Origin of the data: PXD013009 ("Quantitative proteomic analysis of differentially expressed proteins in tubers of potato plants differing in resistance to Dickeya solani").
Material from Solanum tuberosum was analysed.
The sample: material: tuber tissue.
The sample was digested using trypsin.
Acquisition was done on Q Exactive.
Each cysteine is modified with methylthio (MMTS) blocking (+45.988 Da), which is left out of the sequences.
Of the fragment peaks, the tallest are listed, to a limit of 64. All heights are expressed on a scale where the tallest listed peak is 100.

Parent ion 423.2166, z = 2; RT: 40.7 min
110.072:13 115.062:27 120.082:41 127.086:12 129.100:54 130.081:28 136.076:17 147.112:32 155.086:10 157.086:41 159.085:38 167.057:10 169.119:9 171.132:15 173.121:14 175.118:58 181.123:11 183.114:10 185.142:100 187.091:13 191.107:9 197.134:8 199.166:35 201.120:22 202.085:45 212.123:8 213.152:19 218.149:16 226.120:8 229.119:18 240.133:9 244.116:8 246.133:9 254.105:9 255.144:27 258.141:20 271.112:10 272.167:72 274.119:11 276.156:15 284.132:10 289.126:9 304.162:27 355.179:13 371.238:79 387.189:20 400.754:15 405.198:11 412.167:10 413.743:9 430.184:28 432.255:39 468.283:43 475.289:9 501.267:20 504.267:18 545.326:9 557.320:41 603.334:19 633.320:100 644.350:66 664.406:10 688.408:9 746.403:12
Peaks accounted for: y3 (371.238), y2 (272.167), y5 (644.350), y1 (175.118), b2 (202.085), y4 (557.320), y2-NH3 (255.144)
Best match: SNSWVPR - confident, 98%
Modifications: none
Calculated monoisotopic mass: 844.4192 Da
Precursor error: -0.6 ppm
Precursor neutral mass: 844.419 Da